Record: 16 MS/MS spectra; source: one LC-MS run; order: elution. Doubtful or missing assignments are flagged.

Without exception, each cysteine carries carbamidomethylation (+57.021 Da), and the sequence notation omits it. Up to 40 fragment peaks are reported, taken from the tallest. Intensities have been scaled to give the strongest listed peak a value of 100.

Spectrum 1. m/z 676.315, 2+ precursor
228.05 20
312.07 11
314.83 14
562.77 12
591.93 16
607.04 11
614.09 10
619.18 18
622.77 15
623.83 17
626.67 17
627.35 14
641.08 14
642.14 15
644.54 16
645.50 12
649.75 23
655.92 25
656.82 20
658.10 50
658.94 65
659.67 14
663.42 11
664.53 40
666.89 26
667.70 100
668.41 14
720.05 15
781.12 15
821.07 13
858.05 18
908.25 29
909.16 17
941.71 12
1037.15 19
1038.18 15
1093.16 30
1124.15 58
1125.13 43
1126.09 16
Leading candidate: NLSESTTDDELK (confidence 45%); alternatively NLSESTTDEDLK (confidence 40%)
More than one sequence is compatible with the scan.
Assigned peaks for the leading candidate: y5 (619.18); y6 (720.05); y7 (821.07); y8 (908.25); y9 (1037.15); y10 (1124.15); y10^2 (562.77); b2 (228.05); b3 (314.83); b6-H2O (614.09); y8+i (909.16); y9+i (1038.18); y10+i (1125.13)

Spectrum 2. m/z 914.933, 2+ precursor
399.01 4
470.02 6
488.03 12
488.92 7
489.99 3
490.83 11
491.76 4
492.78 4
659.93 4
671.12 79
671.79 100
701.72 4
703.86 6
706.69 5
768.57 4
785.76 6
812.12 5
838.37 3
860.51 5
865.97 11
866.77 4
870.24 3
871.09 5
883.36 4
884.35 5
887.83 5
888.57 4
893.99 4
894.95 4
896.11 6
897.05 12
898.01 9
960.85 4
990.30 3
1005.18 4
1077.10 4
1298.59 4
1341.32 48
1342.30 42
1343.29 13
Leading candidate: EESAAPPAATEGEASAAAAK (confidence 35%)
Assigned peaks: y11 (1005.18); y15 (1341.32); y15^2 (671.79); y16^2 (706.69); y18^2 (785.76); b5 (488.03); b4-H2O (399.01); b5-H2O (470.02); y15+i (1342.30)

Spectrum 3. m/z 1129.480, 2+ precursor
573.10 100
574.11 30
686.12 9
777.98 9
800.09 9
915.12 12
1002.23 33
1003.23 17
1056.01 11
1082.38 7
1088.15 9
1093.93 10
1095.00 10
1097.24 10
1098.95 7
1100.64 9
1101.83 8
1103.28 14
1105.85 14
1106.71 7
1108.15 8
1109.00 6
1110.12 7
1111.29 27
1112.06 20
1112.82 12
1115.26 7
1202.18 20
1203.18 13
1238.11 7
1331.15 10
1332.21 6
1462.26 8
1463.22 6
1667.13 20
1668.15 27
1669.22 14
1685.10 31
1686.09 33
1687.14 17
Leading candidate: ECQCFAMESISN(deam)NIPSVDR (confidence 70%); alternatively ECQCFAMESISNN(deam)IPSVDR (confidence 30%)
Positional isomers that this scan does not fully resolve.
Assigned peaks for the leading candidate: y5 (573.10); y6 (686.12); y7 (800.09); y8 (915.12); y9 (1002.23); y10 (1115.26); y11 (1202.18); y12 (1331.15); y13 (1462.26); b8 (1056.01); y10-H2O (1097.24); b6-H2O (777.98); b10-H2O (1238.11); y5+i (574.11); y9+i (1003.23); y11+i (1203.18); y12+i (1332.21); y13+i (1463.22)

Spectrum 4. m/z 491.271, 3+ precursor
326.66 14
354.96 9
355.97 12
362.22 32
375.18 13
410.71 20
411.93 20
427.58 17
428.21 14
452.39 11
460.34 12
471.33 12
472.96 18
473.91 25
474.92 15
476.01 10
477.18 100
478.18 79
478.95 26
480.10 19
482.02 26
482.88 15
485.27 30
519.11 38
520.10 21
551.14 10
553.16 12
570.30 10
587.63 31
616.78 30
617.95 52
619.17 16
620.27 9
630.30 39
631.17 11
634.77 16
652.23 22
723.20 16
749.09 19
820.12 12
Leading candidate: IVSGPVVAMVWEGK (confidence 90%)
Elemental formula: C68H110N16O18S
Assigned peaks: y4 (519.11); y5 (617.95); y6 (749.09); y6^2 (375.18); y7 (820.12); y7^2 (410.71); y8^2 (460.34); y12^2 (630.30); b6 (553.16); b7 (652.23); b7^2 (326.66); b8 (723.20); b8^2 (362.22); b9^2 (427.58); b10^2 (477.18); b11^2 (570.30); b12^2 (634.77); precursor-H2O^3 (485.27)

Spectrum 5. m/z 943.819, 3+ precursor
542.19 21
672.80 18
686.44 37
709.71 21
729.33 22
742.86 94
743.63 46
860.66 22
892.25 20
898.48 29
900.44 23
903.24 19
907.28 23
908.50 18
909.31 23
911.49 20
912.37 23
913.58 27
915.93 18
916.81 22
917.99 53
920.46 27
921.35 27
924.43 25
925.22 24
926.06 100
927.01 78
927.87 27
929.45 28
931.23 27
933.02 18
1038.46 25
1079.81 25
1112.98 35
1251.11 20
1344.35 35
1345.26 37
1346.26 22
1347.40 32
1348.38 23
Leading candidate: AGPGAHLSPAEIAAQLPTTNPGAATMLDR selected as M+1 (confidence 60%)
Assigned peaks: y9 (931.23); y13 (1344.35); y13^2 (672.80); y14^2 (729.33); y22^2 (1112.98); b15^2 (686.44); b16^2 (742.86)

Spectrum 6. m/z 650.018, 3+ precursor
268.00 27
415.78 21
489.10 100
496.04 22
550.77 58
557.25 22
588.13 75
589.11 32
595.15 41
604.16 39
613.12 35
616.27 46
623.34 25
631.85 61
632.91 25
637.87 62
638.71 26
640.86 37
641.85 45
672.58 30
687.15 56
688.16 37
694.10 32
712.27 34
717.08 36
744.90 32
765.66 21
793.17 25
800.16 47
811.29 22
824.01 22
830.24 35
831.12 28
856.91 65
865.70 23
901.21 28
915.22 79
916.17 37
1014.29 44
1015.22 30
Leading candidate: STIASASQDGTVIIWTVAK (confidence 90%)
Elemental formula: C86H142N22O29
Assigned peaks: y5 (604.16); y6 (717.08); y7 (830.24); y7^2 (415.78); y14^2 (744.90); y16^2 (824.01); b13^2 (616.27); b14^2 (672.58); b15^2 (765.66); b17^2 (865.70); b12-H2O^2 (550.77); b17-H2O^2 (856.91); b18^2 or b10-NH3 (901.21)

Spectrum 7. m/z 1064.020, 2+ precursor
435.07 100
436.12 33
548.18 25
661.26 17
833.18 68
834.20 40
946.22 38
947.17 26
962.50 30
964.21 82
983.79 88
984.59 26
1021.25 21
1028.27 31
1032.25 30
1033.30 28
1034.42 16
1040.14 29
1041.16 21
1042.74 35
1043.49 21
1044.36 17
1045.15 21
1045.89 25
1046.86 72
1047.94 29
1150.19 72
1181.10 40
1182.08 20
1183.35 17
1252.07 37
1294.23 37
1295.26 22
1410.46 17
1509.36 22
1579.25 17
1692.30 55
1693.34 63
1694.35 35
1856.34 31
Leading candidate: LAEYMTDEEVLN(deam)GIIYPR (confidence 70%)
Assigned peaks: y3 (435.07); y4 (548.18); y5 (661.26); y7 (833.18); y8 (946.22); y9 (1045.15); b10 (1181.10); b11 (1294.23); b14 (1579.25); y3+i (436.12); y7+i (834.20); y8+i (947.17); b10+i (1182.08); b11+i (1295.26)

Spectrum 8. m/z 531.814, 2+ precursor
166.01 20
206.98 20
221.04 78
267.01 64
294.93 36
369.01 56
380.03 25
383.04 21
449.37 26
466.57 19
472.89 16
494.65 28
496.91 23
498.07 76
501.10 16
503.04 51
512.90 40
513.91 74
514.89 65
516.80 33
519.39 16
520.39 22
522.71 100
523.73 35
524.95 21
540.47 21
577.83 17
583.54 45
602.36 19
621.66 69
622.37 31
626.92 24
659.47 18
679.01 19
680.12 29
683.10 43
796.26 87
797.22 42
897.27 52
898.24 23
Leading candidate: LVAVSNVITF (confidence 55%)
Assigned peaks: y1 (166.01); y2 (267.01); y3 (380.03); y6 (680.12); b4 (383.04); b7 (683.10); b8 (796.26); b9 (897.27); precursor-H2O^2 (522.71); b8+i (797.22); b9+i (898.24)

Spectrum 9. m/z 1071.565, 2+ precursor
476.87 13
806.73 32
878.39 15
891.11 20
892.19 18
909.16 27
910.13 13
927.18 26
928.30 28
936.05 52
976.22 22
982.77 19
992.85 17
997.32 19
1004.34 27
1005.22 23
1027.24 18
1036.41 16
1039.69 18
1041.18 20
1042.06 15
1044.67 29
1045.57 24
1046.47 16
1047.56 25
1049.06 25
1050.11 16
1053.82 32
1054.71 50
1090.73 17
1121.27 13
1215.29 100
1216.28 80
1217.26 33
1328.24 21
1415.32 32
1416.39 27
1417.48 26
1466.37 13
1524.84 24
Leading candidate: ASLN(deam)GSPVSLPNPGNFLSITR (confidence 80%)
Assigned peaks: y9 (1004.34); y11 (1215.29); y12 (1328.24); y13 (1415.32); y15^2 (806.73); y17^2 (878.39); y18^2 (936.05); b10 (927.18); b10-H2O (909.16); b12-NH3 (1121.27); y11+i (1216.28); y13+i (1416.39)

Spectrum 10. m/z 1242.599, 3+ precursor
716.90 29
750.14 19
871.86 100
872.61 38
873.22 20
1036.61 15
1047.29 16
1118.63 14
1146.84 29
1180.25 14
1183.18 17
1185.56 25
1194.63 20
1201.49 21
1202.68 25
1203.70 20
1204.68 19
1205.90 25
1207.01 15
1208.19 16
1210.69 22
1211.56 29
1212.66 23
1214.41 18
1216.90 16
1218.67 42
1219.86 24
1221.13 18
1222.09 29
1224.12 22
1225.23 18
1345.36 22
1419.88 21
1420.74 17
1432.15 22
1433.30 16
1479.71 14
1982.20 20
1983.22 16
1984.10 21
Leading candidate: SSANVEDLAGM(ox)SAAGLYESIPNVSPSNPTVFGNAVSR selected as M+1 (confidence 60%)
Assigned peaks: y14^2 (716.90); y17^2 (871.86); y20^2 (1036.61); y28^2 (1419.88); b23^2 (1146.84)

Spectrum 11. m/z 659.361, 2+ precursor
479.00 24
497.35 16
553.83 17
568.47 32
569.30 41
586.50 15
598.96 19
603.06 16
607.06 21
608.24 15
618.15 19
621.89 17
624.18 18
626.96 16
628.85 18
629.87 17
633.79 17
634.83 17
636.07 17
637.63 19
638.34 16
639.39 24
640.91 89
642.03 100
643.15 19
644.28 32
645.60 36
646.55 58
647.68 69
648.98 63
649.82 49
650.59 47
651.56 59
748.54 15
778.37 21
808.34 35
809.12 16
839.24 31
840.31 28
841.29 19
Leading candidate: unidentified

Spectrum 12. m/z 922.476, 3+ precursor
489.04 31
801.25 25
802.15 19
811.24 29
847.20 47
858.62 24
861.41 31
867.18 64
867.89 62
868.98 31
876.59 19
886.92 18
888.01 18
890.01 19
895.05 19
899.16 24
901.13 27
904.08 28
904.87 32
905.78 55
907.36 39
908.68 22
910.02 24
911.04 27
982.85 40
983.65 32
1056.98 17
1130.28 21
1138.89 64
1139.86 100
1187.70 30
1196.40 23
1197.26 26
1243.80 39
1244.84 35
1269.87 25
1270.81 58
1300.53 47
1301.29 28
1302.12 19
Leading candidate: LLFDPEQNDEHIGILDDPSKPIIF (confidence 99%)
Elemental formula: C127H193N29O40
Assigned peaks: y7 (801.25); y16^2 (904.87); y21^2 (1196.40); y22^2 (1269.87); b14^2 (811.24); b15^2 (867.89); b17^2 (982.85); b21^2 (1187.70); b22^2 (1243.80); b23^2 (1300.53); y4 or b4 (489.04); y15^2 or y22^3 (847.20); y20^2 or b20^2 (1138.89)

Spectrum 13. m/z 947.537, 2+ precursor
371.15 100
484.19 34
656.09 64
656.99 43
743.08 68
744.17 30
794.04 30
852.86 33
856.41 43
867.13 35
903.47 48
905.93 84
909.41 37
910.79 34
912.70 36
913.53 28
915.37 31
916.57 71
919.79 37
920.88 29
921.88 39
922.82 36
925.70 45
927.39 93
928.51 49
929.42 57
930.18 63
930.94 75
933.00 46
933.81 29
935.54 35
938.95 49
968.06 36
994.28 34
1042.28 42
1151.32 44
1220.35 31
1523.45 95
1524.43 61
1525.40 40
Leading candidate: LALGALALEDALSN(deam)GLPVR (confidence 75%)
Assigned peaks: y3 (371.15); y4 (484.19); y6 (656.09); y7 (743.08); y8 (856.41); y9 (927.39); y10 (1042.28); b12 (1151.32); b16 (1523.45); y7+i (744.17); y9+i (928.51); b16+i (1524.43)

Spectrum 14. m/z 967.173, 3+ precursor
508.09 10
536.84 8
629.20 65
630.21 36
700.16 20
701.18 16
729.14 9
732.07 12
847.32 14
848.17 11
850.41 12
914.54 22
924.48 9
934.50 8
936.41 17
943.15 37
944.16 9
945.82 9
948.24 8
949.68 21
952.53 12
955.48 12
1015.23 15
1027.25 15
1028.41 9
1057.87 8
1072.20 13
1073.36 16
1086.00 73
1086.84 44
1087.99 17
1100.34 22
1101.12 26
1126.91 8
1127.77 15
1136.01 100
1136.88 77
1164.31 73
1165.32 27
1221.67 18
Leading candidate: STSALLGVPLGHN(deam)SSYLEGPAFAPPFIR (confidence 80%)
Assigned peaks: y5 (629.20); y6 (700.16); y7 (847.32); y9 (1015.23); y9^2 (508.09); y10 (1072.20); y10^2 (536.84); y17^2 (952.53); y20^2 (1086.00); y22^2 (1164.31); b8 (729.14); b18^2 (914.54); b19^2 (943.15); b21^2 (1027.25); b22^2 (1100.34); b23^2 or y21^2 (1136.01)

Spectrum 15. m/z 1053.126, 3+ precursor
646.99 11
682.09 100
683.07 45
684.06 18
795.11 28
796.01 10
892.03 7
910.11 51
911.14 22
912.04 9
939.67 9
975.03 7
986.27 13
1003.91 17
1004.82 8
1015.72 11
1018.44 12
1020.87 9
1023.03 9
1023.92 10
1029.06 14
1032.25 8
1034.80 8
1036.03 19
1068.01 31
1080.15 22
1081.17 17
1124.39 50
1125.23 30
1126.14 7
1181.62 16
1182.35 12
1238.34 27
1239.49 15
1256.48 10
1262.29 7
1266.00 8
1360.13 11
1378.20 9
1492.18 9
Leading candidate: QEVECPDDQ(deam)YILDAAEEAGIDLPYSCR (confidence 45%); alternatively Q(deam)EVECPDDQYILDAAEEAGIDLPYSCR (confidence 20%)
Positional isomers that this scan does not fully resolve.
Assigned peaks for the leading candidate: y5 (682.09); y6 (795.11); y7 (910.11); y8 (1023.03); y9 (1080.15); y22^2 (1256.48); b11 (1378.20); b16^2 (939.67); b17^2 (1003.91); b19^2 (1068.01); b20^2 (1124.39); b21^2 (1181.62); b22^2 (1238.34); b26^2 (1492.18); y7-H2O (892.03); y11-H2O (1262.29); y5+i (683.07); y6+i (796.01); y7+i (911.14); y9+i (1081.17)

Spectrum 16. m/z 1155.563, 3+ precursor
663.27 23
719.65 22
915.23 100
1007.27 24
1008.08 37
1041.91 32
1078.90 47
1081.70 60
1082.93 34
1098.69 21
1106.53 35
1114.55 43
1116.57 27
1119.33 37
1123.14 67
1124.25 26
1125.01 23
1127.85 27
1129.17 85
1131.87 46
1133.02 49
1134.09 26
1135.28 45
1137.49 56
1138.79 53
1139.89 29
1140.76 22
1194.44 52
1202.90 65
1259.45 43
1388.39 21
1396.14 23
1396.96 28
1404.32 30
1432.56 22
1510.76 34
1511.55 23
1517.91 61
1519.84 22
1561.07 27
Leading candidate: ETAQNQM(ox)QIQN(deam)FGEPFFLVIHEGETLADIK (confidence 35%); alternatively ETAQN(deam)QM(ox)QIQNFGEPFFLVIHEGETLADIK (confidence 15%); alternatively ETAQNQM(ox)QIQ(deam)NFGEPFFLVIHEGETLADIK (confidence 10%); alternatively ETAQ(deam)NQM(ox)QIQNFGEPFFLVIHEGETLADIK (confidence 10%)
Positional isomers that this scan does not fully resolve.
Assigned peaks for the leading candidate: y12^2 (663.27); y13^2 (719.65); y16^2 (915.23); y18^2 (1008.08); y19^2 (1081.70); y21^2 (1202.90); y22^2 (1259.45); y24^2 (1396.96); y28^3 (1078.90); y24-H2O^2 (1388.39); b12-H2O (1432.56)

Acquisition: Peptides were produced with trypsin as the protease. The technique used to fragment the peptides was CID. MS2 resolution: low (0.5 m/z tolerance).